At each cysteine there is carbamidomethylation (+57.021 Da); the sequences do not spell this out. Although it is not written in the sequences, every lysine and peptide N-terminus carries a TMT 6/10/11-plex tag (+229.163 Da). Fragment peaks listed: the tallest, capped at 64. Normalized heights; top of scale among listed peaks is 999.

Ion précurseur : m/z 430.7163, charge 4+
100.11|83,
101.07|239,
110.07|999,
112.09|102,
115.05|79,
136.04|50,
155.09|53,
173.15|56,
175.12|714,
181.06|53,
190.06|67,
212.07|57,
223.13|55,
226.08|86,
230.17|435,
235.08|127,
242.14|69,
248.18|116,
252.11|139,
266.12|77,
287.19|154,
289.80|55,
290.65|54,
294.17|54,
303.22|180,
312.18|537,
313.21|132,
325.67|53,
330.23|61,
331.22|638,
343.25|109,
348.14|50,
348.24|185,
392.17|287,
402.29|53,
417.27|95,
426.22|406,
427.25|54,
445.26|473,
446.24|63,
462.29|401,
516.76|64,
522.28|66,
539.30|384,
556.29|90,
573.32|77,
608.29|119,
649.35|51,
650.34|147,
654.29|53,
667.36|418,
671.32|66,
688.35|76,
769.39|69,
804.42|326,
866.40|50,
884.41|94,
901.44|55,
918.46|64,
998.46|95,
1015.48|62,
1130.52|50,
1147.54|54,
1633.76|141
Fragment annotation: 175.12 -> y1 +R, 312.18 -> y2 +H, 426.22 -> y3 +N, 539.30 -> y4 +L, 667.36 -> y5 +Q, 804.42 -> y6 +H, 918.46 -> y7 +N, 516.76 -> y8(2+) +N, 1147.54 -> y9 +D, 331.22 -> b1 +T, 445.26 -> b2 +N, 573.32 -> b3 +Q, 688.35 -> b4 +D, 294.17 -> y2-18, 522.28 -> y4-17, 650.34 -> y5-17, 325.67 -> y5-17(2+), 901.44 -> y7-17, 1015.48 -> y8-17, 1130.52 -> y9-17, 427.25 -> b2-18, 556.29 -> b3-17, 671.32 -> b4-17, 303.22 -> a1, 417.27 -> a2, 252.11 -> int(NH), 266.12 -> int(HQ), 101.07 -> imm Q, 110.07 -> imm H, 112.09 -> imm R-17, 230.17 -> intact tag
Leading candidate: TNQDNNHQLNHR 99%
PTMs: only the fixed ones
Formula: C66[13C]4H111N26[15N]O24
Theoretical neutral mass: 1718.8400 Da
Mass error: -2.3 ppm
Share of listed intensity explained: 69%
Cleavages seen: 11 of 11
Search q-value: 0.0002
Measured neutral mass: 1718.836 Da

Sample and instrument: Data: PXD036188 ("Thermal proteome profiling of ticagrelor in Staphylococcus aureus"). Organism: Staphylococcus aureus. Sample conditions: tmt mix: ticagrelor doses and temperatures (2D thermal proteome profiling). Proteins were subjected to digestion with trypsin. Analysis was carried out on Q Exactive.